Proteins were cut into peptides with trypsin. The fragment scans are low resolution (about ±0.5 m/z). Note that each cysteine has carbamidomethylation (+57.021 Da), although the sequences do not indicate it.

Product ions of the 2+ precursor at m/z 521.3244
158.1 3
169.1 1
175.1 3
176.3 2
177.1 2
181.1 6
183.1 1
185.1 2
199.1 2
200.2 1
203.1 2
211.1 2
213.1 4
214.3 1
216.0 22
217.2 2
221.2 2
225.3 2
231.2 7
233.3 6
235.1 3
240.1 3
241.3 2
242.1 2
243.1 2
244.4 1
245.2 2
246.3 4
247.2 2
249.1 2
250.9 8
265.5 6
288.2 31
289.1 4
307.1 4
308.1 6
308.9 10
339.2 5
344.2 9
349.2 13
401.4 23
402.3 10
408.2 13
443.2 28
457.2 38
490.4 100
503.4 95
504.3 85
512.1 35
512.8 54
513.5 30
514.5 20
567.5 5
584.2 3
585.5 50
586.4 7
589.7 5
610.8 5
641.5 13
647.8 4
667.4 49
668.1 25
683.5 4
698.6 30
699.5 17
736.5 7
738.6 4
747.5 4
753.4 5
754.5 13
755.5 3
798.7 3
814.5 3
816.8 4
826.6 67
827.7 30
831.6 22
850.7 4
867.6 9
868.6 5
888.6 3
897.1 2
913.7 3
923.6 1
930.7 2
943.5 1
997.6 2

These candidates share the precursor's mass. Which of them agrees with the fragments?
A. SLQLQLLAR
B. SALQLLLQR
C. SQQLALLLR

C: SQQLALLLR.

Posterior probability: 0.99
Fragment annotation: 826.6 [y7], 512.8 [prec-H2O^2], 585.5 [y5], 457.2 [b4], 288.2 [y2], 827.7 [y7+i], 698.6 [y6], 401.4 [y3], 216.0 [b2], 514.5 [y4], 699.5 [y6+i], 754.5 [b7], 641.5 [b6], 344.2 [b3], 867.6 [b8], 586.4 [y5+i], 736.5 [b7-H2O], 868.6 [b8+i], 567.5 [y5-H2O], 755.5 [b7+i], 175.1 [y1], 158.1 [y1-NH3]